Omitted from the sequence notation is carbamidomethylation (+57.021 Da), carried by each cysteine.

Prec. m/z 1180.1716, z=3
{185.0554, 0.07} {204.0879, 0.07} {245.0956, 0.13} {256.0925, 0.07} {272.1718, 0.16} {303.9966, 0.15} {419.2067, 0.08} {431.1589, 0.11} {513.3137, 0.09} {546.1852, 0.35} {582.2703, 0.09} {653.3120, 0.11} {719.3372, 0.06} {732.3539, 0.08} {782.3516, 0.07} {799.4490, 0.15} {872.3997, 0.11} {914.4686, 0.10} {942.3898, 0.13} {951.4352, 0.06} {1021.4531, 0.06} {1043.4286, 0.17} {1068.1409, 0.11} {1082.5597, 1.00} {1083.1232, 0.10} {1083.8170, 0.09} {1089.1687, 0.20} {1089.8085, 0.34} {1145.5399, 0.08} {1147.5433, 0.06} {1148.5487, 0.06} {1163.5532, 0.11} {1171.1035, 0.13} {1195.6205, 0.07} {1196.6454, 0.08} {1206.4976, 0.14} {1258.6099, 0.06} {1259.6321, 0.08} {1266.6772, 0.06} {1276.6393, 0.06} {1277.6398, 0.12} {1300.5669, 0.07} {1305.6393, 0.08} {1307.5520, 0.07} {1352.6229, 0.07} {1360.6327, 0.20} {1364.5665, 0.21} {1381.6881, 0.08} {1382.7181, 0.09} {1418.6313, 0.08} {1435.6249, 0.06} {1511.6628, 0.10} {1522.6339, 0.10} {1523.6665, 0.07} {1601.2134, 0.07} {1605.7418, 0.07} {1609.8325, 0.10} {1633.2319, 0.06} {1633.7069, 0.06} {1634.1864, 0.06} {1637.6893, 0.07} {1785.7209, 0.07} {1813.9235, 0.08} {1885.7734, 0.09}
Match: DSAPM[+15.9949]GEDPTLSLHSVTFDSAGTYTCEAYM[+15.9949]PR
P(correct): 99%
Other candidates: -
Modifications: oxidation on M5 and oxidation on M30 | Molecular formula: C149H224N38O56S3 | Calculated monoisotopic mass: 3537.5011 Da | Error: -2.3 ppm | Explained intensity: 36% | Protein match: Basal cell adhesion molecule (BCAM, Q9MZ08) | Location: 399-430 | Organism: Bos taurus
Assigned peaks: 272.1718 y2; 419.2067 y3; 582.2703 y4; 653.3120 y5; 782.3516 y6; 942.3898 y7; 1043.4286 y8; 1206.4976 y9; 1307.5520 y10; 1364.5665 y11; 1435.6249 y12; 1522.6339 y13; 1637.6893 y14; 1885.7734 y16; 1360.6327 y24++; 1633.2319 y29++; 951.4352 b18++; 1634.1864 b30++; 1300.5669 y11-CH4SO; 1601.2134 y29-CH4SO++; 185.0554 b2-H2O; 256.0925 b3-H2O; 431.1589 internal-PM[+15.9949]GE; 546.1852 internal-PM[+15.9949]GED

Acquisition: Sample from Bos taurus. Holstein bull calves were fed a high or moderate plane of nutrition for the first 12 weeks of life. Testes parenchyma proteomes were compared to see how early life nutrition affects testicular development. The sample: material: testes parenchyma. Protease: trypsin. The mass spectrometer used was Q Exactive, with HCD as the fragmentation method.